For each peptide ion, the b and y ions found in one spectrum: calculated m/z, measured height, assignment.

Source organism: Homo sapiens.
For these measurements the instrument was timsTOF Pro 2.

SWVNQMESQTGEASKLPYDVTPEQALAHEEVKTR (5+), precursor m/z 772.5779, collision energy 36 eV
-----
274.12  0.433 [b2]
373.19  1.000 [b3]
449.74  0.711 [y7++]
487.23  0.258 [b4]
503.33  0.144 [y4]
615.29  0.722 [b5]
632.37  0.237 [y5]
641.35  0.784 [y11++]
705.87  0.361 [y12++]
746.33  0.237 [b6]
754.40  0.433 [y13++]
761.42  0.206 [y6]
804.92  0.237 [y14++]
875.37  0.516 [b7]
898.47  0.237 [y7]
969.51  0.103 [y8]
993.50  0.670 [y17++]
1018.97  0.567 [b18++]
1042.03  0.464 [y18++]
1082.60  0.423 [y9]
1098.57  0.938 [y19++]
1153.63  0.103 [y10]
1162.62  0.237 [y20++]
1281.69  0.206 [y11]
1334.68  0.103 [y24++]
1377.57  0.103 [b12]
1410.73  0.237 [y12]
1507.79  0.134 [y13]
-----

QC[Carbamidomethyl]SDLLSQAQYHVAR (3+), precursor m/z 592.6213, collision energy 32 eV
-----
345.22  0.134 [y3]
482.28  0.841 [y4]
486.75  0.780 [y8++]
530.27  0.878 [y9++]
586.81  0.537 [y10++]
604.24  0.951 [b5]
645.35  0.244 [y5]
773.41  1.000 [y6]
844.44  0.122 [y7]
1059.53  0.305 [y9]
-----

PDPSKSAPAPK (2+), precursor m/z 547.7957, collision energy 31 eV
-----
412.26  0.159 [y4]
483.29  0.304 [y5]
570.32  0.290 [y6]
612.30  0.290 [b6]
785.45  0.304 [y8]
882.50  1.000 [y9]
-----

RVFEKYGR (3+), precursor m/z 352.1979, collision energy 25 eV
-----
256.18  0.833 [b2]
395.20  1.000 [y3]
403.25  0.938 [b3]
412.23  0.875 [b6++]
523.30  0.771 [y4]
532.29  0.688 [b4]
652.34  0.896 [y5]
-----

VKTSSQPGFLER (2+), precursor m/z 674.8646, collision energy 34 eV
-----
621.34  0.956 [y5]
631.34  0.147 [b6]
718.39  0.588 [y6]
846.45  1.000 [y7]
933.48  0.397 [y8]
1020.51  0.515 [y9]
1121.56  0.471 [y10]
-----

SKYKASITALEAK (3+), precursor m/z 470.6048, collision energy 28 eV
-----
316.68  0.341 [y6++]
347.19  0.167 [y3]
379.20  0.402 [b3]
389.73  0.788 [b7++]
460.28  1.000 [y4]
507.29  0.083 [b4]
516.31  0.379 [y10++]
531.31  0.508 [y5]
532.31  0.076 [b10++]
578.33  0.159 [b5]
632.35  0.583 [b12++]
632.36  0.841 [y6]
665.36  0.530 [b6]
745.45  0.530 [y7]
778.45  0.083 [b7]
832.48  0.250 [y8]
879.49  0.712 [b8]
1031.61  0.076 [y10]
-----

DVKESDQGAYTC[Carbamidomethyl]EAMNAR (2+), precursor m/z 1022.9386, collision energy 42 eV
-----
472.24  0.152 [b4]
491.24  0.316 [y4]
674.30  0.583 [b6]
802.36  0.139 [b7]
851.35  1.000 [y7]
859.38  0.620 [b8]
952.40  0.266 [y8]
1115.46  0.443 [y9]
1186.50  0.139 [y10]
1194.53  0.190 [b11]
1243.52  0.139 [y11]
1371.58  0.152 [y12]
1486.60  0.139 [y13]
-----

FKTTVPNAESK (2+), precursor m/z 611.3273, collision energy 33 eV
-----
363.19  0.915 [y3]
434.22  0.763 [y4]
548.27  0.898 [y5]
577.33  0.356 [b5]
645.32  0.898 [y6]
845.44  1.000 [y8]
859.47  0.475 [b8]
946.48  0.661 [y9]
-----